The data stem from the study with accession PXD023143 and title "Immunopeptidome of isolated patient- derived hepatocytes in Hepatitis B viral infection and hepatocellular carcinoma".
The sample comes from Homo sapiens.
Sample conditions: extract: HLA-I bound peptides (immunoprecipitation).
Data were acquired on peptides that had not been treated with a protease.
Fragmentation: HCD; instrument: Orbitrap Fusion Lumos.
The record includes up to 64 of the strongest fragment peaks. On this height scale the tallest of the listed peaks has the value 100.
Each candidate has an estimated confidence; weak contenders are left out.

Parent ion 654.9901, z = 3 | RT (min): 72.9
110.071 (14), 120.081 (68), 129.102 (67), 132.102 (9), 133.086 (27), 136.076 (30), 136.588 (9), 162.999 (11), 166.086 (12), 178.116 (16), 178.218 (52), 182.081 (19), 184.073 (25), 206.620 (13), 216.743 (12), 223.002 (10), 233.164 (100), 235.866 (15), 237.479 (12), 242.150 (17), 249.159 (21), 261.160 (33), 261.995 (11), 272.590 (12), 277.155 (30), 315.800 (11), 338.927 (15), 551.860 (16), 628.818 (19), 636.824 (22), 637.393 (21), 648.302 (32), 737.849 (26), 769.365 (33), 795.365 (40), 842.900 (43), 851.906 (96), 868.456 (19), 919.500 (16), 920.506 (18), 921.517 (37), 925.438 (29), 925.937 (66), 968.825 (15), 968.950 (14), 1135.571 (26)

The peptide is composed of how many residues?
16 residues.

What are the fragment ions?
110.07 (Imm-H) | 120.08 (Imm-F) | 166.09 (y1) | 233.16 (a2) | 261.16 (b2) | 636.82 (y10++) | 737.85 (y12++) | 795.37 (y13++) | 842.90 (y14-H2O++) | 851.91 (y14++) | 919.50 (y7) | 920.51 (y7 iso1) | 925.44 (y15++) | 1135.57 (y9)

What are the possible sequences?
IFIDSDHTDNQRILEF, 95%

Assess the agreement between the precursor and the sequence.
With a calculated m/z of 654.9900, the error comes to +0.1 ppm.

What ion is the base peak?
mz=233.164; ion=a2; description=the first 2 residues (IF), charge 1+, minus CO

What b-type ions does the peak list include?
b2.

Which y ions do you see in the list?
y1, y7, y9, y10, y12, y13, y14 and y15.